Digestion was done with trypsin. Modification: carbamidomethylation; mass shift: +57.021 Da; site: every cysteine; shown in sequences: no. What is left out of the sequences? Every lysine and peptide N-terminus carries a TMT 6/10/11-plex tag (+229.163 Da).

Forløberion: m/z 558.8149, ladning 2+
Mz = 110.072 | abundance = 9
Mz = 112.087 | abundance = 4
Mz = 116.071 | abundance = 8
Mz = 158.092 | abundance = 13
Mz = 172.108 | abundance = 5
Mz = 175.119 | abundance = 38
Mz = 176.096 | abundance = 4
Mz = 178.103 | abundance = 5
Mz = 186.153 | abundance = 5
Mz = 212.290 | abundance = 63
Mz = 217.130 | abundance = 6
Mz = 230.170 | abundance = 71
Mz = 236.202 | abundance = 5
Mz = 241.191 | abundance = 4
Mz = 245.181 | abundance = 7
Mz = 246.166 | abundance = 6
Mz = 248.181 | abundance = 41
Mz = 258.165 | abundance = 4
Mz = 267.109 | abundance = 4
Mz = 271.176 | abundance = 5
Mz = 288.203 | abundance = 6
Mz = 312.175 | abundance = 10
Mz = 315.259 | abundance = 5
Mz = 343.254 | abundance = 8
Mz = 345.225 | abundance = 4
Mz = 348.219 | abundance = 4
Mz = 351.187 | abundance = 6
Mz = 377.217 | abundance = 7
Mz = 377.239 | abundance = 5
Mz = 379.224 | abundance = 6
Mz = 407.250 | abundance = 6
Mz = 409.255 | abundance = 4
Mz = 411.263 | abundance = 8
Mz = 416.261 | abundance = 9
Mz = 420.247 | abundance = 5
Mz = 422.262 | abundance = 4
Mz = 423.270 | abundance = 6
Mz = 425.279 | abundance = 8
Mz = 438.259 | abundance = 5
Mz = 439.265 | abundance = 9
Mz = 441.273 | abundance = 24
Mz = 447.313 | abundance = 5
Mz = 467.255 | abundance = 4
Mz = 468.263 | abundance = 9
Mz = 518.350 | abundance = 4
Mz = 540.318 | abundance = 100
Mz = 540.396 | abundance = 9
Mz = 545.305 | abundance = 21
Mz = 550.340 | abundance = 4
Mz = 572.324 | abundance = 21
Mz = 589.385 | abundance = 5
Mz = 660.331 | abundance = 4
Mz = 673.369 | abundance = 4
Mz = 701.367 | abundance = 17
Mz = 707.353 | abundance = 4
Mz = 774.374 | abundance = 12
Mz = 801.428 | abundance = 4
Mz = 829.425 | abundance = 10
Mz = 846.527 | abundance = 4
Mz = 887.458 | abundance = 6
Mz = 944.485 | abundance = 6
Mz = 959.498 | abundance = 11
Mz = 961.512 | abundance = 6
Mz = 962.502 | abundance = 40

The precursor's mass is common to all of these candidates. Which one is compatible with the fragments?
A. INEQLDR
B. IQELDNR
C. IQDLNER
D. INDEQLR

D: INDEQLR.

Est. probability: 0.99
Peaks accounted for: immonium R-NH3 112.087, y1-NH3 158.092, y1 175.119, cleaved tag 230.170, y2-NH3 271.176, y2 288.203, a1 315.259, b1 343.254, y3 416.261, y4 545.305, b3 572.324, y5 660.331, a4 673.369, b4 701.367, y6 774.374, a5 801.428, b5 829.425